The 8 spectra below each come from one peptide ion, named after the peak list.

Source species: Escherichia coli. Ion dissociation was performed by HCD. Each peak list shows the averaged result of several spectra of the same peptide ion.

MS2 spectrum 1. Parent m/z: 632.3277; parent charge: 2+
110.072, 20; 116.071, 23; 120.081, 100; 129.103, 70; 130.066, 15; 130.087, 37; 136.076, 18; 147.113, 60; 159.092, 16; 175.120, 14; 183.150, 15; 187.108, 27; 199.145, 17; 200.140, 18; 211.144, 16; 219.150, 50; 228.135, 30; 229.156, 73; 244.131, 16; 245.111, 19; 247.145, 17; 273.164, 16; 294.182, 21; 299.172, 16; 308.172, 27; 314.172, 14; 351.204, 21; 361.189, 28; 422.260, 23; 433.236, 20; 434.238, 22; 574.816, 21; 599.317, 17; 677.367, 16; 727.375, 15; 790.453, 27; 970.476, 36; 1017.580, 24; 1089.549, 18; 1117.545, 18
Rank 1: DVLRDQWGFK
Confidence: 99%
Lower-ranked matches: nothing close
Calculated mass: 1262.6408 Da
Peaks accounted for:
immonium F	120.081
y1-H2O	129.103
y1-NH3	130.087
y1	147.113
immonium W	159.092
a2	187.108
y2	294.182
y3	351.204
y9++	574.816
b5	599.317
b6	727.375
b8	970.476
a9	1089.549
b9	1117.545

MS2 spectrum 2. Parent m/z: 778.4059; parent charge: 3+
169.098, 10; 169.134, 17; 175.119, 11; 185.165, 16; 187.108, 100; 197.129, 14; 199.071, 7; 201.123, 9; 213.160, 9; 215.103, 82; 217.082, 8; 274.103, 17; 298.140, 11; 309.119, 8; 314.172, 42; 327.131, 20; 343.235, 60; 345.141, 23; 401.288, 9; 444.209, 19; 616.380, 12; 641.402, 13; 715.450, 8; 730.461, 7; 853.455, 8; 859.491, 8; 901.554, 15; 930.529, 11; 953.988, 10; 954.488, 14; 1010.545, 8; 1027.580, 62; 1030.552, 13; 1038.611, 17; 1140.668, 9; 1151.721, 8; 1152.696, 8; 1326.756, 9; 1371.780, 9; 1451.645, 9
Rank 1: DVVLSDAMMGYLHFIANIPVK
Confidence: 90%
Lower-ranked matches: nothing close
Calculated mass: 2332.1959 Da
Peaks accounted for:
internal PV-CO	169.134
internal VL-CO	185.165
a2	187.108
internal PV	197.129
internal LS	201.123
internal VL	213.160
b2	215.103
internal SDA	274.103
b3	314.172
y3	343.235
y6	641.402
y8	901.554
y17++	953.988
y17++ isotope	954.488
y9	1038.611
y12	1371.780

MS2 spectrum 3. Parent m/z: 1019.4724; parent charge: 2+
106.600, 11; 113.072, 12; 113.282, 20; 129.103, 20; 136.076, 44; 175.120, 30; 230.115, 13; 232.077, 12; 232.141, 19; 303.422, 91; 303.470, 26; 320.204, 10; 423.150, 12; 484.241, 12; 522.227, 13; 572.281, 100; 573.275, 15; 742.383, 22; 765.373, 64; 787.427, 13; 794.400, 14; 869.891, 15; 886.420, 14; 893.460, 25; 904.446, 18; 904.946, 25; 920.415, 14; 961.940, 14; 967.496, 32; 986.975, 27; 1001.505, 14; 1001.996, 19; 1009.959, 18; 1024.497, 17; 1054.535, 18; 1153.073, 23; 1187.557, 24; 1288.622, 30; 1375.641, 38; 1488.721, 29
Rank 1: DN[Deamidated]GYVLSTYMKPGYWSR
Confidence: 99%
Lower-ranked matches: nothing close
Calculated mass: 2036.9302 Da
Peaks accounted for:
immonium Y	136.076
y1	175.120
y6	765.373
y13++	794.400
y7	893.460
y15++	904.446
y15++ isotope	904.946
y16++	961.940
y8	1024.497
y9	1187.557
y10	1288.622
y11	1375.641
y12	1488.721

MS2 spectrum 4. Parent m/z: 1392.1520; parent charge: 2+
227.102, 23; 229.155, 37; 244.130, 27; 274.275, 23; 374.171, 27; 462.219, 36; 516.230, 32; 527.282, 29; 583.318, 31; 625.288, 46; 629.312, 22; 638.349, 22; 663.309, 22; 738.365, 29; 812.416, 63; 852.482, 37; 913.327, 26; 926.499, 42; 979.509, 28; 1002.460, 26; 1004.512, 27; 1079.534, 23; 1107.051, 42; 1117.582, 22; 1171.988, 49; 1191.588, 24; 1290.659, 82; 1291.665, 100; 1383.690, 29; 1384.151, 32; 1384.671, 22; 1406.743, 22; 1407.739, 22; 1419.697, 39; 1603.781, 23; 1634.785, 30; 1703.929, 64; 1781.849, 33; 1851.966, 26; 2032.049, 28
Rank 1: DTLDALQN[Deamidated]MFDVEPDVGALLYGEEK
Confidence: 90%
Lower-ranked matches: nothing close
Calculated mass: 2782.2895 Da
Peaks accounted for:
y4	462.219
b5	516.230
y5	625.288
b6	629.312
y6	738.365
y9	979.509
y12	1290.659
y12 isotope	1291.665
y13	1419.697

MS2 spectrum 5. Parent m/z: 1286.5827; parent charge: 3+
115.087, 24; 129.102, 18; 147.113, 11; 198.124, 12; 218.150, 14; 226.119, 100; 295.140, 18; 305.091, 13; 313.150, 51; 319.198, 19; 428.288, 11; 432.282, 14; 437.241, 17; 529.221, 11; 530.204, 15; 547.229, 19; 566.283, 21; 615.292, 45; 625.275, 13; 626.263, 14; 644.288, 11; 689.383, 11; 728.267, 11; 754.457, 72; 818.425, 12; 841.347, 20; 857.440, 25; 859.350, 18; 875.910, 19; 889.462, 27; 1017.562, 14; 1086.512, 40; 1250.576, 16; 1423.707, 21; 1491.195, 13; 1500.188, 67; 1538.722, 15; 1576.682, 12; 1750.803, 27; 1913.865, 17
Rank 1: DTPQSC[Carbamidomethyl]GLPPIEEYKNDYPDDYNEKAEQELTAK
Confidence: 90%
Lower-ranked matches: nothing close
Calculated mass: 3856.7262 Da
Peaks accounted for:
y1-H2O	129.102
y1	147.113
internal PQ-CO	198.124
y2	218.150
internal PQ	226.119
internal PQS-H2O	295.140
internal SC[Carbamidomethyl]G	305.091
internal PQS	313.150
y3	319.198
y4	432.282
internal PPIE	437.241
b5	529.221
internal PQSC[Carbamidomethyl]G	530.204
internal PPIEE	566.283
y6	689.383
b7-H2O	728.267
y7	818.425
b8-H2O	841.347
y15++	875.910
y8	889.462
y9	1017.562
y12	1423.707
y25-H2O++	1491.195
y25++	1500.188
y13	1538.722
b27-NH3++	1576.682
y15	1750.803
y16	1913.865

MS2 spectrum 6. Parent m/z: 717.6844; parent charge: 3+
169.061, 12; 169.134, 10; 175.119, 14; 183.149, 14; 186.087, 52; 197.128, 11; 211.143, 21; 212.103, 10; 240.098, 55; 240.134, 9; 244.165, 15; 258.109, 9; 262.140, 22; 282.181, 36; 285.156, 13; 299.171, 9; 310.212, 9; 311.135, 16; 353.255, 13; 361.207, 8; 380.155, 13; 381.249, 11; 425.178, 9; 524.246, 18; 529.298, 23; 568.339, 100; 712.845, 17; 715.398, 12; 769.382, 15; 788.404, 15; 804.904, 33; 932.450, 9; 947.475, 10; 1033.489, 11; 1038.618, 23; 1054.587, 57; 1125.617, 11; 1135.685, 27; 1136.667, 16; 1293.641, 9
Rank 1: EQAN[Deamidated]VALMFLTGRDNEVDK
Confidence: 99%
Lower-ranked matches: nothing close
Calculated mass: 2150.0314 Da
Peaks accounted for:
b2-H2O	240.098
b2	258.109
y2	262.140
b3-H2O	311.135
y3	361.207
y12++	712.845
y13++	769.382
y14++	804.904
y8	932.450
y17++	947.475
y9	1033.489
y11	1293.641

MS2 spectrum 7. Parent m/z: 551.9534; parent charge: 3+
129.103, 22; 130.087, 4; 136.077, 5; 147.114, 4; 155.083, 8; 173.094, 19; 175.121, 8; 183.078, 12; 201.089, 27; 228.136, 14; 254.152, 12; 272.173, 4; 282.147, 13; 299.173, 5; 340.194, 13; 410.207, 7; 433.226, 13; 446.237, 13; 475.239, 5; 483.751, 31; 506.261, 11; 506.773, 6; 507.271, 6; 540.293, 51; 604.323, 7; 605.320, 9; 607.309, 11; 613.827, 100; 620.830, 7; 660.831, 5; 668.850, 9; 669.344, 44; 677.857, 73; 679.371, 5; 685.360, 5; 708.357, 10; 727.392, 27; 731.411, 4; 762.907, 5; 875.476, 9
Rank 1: EAVQFLTGEHRNPR
Confidence: 99%
Lower-ranked matches: nothing close
Calculated mass: 1652.8383 Da
Peaks accounted for:
a2	173.094
y1	175.121
b2-H2O	183.078
b2	201.089
internal VQ	228.136
y2	272.173
b3-H2O	282.147
internal AVQ	299.173
y5++	340.194
b4-H2O	410.207
y7++	433.226
internal AVQF	446.237
y8-NH3++	475.239
y8++	483.751
y9++	540.293
y10-NH3++	605.320
y10++	613.827
y11-H2O++	668.850
y11-NH3++	669.344
y11++	677.857
y12++	727.392
y13++	762.907

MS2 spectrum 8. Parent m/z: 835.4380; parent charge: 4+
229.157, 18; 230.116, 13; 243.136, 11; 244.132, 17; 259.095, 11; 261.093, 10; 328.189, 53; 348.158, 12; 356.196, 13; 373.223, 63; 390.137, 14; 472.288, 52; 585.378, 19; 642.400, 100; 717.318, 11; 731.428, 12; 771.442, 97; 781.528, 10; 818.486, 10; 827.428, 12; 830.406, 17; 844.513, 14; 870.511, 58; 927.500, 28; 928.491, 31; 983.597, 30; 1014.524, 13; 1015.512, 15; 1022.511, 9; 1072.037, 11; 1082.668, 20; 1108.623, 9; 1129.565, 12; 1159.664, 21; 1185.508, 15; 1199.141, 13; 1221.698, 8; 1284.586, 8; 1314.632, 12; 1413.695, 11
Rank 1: DVLMEEIIANYHANTKDAEVVLVEGLVPTR
Confidence: 90%
Lower-ranked matches: nothing close
Calculated mass: 3337.7228 Da
Peaks accounted for:
internal EI	243.136
internal KD	244.132
internal EE	259.095
internal ME	261.093
b3	328.189
y3-NH3	356.196
y3	373.223
internal MEE	390.137
y4	472.288
y5	585.378
y6	642.400
b6	717.318
y7	771.442
b7	830.406
y8	870.511
y9	983.597
b9	1014.524
b9 isotope	1015.512
y10	1082.668